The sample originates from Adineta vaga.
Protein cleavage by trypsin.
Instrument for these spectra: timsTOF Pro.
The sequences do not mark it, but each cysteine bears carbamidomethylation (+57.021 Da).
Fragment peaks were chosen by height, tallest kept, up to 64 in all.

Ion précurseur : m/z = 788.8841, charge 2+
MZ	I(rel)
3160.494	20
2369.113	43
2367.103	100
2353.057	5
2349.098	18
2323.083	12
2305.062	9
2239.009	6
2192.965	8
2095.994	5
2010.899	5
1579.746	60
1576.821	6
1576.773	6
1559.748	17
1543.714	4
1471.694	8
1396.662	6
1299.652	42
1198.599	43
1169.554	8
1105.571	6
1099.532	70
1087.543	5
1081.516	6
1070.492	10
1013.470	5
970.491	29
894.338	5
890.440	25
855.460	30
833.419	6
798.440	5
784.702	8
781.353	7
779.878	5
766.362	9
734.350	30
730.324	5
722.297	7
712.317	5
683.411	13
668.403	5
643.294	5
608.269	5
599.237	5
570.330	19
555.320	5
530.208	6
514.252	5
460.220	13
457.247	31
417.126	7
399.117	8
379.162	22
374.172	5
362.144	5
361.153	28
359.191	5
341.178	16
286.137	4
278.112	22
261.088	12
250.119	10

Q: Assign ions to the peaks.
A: 250.119 a2 | 261.088 b2-NH3 | 278.112 b2 | 361.153 b3-H2O | 379.162 b3 | 417.126 int. EDGD | 457.247 y3 | 460.220 b4-H2O | 570.330 y4 | 683.411 y5 | 722.297 b6 | 779.878 precursor-H2O++ | 798.440 y6 | 855.460 y7 | 894.338 b8 | 970.491 y8 | 1081.516 y9-H2O | 1099.532 y9 | 1198.599 y10 | 1299.652 y11

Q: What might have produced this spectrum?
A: NYTVEDGDIIYFK - very strong

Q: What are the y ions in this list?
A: y3, y4, y5, y6, y7, y8, y9, y10 and y11.

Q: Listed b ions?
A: b2, b3, b6 and b8.

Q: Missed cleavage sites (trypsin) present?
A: Zero missed sites.